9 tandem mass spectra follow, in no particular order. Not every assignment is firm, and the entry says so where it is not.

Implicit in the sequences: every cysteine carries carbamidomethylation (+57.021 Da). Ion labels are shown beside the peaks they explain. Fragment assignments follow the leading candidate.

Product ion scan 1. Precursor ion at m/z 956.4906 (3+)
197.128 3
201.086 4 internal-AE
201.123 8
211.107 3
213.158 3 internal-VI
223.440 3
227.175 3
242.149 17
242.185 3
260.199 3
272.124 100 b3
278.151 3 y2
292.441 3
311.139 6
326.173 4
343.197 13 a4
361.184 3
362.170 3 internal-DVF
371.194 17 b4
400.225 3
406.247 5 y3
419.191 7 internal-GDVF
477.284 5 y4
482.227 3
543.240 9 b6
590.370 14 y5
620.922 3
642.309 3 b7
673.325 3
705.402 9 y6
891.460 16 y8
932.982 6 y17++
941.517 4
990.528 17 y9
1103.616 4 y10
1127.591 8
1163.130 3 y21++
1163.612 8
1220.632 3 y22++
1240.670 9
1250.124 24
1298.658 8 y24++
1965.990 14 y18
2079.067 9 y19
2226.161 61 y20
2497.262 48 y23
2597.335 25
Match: AAEVGDVFITTTGCKDVIVADDIAKMK (firm)
PTMs: only the fixed ones; Elemental formula: C124H207N31O42S2; Protein: Adenosylhomocysteinase (ahcY1, A0A060HIF9); Position in protein: 272-298; Taxon: Nitrososphaera viennensis

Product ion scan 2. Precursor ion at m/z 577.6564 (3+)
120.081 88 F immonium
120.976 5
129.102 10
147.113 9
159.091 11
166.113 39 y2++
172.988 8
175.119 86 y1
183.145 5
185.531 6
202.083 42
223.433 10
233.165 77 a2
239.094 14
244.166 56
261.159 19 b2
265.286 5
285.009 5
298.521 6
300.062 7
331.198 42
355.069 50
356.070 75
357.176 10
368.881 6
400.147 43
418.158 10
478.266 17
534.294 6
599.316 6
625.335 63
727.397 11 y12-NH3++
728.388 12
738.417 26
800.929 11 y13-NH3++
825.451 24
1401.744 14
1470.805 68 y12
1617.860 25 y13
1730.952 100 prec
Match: LFDEVVRELVAERR (good)
PTMs: none; Elemental formula: C76H127N23O23; Protein: Uncharacterized protein (NVIE_022030, A0A060HIR4); Position in protein: 205-218; Taxon: Nitrososphaera viennensis

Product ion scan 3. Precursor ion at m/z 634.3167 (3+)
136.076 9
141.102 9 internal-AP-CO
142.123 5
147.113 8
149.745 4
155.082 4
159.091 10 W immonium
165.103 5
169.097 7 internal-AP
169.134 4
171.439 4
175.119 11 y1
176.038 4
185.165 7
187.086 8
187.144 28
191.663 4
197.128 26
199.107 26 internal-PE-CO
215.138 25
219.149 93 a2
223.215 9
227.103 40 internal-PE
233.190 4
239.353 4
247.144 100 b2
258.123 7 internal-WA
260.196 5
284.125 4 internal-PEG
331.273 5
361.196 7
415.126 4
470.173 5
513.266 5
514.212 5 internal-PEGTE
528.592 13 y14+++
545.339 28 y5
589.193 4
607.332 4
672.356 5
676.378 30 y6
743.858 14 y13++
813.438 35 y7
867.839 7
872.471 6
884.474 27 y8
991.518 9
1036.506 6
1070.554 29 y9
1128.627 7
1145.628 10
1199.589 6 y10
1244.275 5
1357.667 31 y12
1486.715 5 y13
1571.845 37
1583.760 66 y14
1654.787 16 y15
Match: VFAPEGTEWAHMGSLLR (firm)
PTMs: none; Elemental formula: C86H129N23O24S; Protein: DUF87 domain-containing protein (NVIE_016830, A0A060HKE9); Position in protein: 126-142; Taxon: Nitrososphaera viennensis

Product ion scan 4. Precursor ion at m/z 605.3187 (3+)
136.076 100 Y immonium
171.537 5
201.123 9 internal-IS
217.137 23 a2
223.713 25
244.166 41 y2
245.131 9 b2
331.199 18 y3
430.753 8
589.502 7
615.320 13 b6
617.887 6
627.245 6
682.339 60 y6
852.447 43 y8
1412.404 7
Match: MILADALAYGISTYSPK (good)
PTMs: none; Elemental formula: C83H132N18O25S; Protein: Probable cytosol aminopeptidase (pepA, A0A060HHF3); Position in protein: 348-364; Taxon: Nitrososphaera viennensis

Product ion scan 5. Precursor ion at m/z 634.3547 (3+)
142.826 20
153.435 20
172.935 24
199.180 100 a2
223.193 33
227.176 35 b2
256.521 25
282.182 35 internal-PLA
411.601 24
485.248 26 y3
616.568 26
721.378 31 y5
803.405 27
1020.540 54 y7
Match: LLEPLAMLWIVHYFR (good)
PTMs: none; Elemental formula: C94H141N21O19S; Protein: Putative NADP oxidoreductase, coenzyme F420-dependent (NVIE_021170, A0A060HIJ6); Position in protein: 186-200; Taxon: Nitrososphaera viennensis

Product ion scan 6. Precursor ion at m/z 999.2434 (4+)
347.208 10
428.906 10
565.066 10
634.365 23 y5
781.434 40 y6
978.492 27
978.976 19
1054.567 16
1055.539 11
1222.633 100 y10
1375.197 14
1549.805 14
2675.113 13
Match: LANRIEM[Oxidation]YLQESGFEVAFSKDPTEPASWFFIQAR (tentative)

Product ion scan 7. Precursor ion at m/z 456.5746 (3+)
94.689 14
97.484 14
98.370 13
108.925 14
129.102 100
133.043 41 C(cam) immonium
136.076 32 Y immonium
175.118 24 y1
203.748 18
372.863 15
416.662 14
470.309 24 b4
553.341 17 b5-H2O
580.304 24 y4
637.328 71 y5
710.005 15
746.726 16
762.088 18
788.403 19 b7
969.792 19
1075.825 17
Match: RVTLTCGYIER (good)
PTMs: only the fixed ones; Elemental formula: C58H98N18O18S; Protein: Putative oxidoreductase domain protein (NVIE_007640, A0A060HHE6); Position in protein: 124-134; Taxon: Nitrososphaera viennensis

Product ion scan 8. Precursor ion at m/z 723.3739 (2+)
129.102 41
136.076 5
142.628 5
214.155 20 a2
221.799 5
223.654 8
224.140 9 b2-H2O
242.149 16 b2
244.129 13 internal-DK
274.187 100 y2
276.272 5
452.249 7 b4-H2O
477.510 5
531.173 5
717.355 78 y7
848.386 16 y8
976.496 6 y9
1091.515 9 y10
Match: QLLDKMPSSGDVR (firm)
PTMs: none; Elemental formula: C60H104N18O21S; Protein: NADH-quinone oxidoreductase subunit D (nuoD, A0A060HPD0); Position in protein: 293-305; Taxon: Nitrososphaera viennensis

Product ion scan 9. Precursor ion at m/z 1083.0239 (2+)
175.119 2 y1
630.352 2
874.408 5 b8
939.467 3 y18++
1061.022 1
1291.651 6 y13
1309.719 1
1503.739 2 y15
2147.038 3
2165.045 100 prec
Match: TADRAFPDNNSGIIMASTGAR (tentative)

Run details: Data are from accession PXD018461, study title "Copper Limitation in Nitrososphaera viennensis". The biological source of the sample is Nitrososphaera viennensis EN76. Proteins were subjected to digestion with trypsin. The data come from Q Exactive Plus. Charge deconvolution was applied to those fragments whose charge was readable.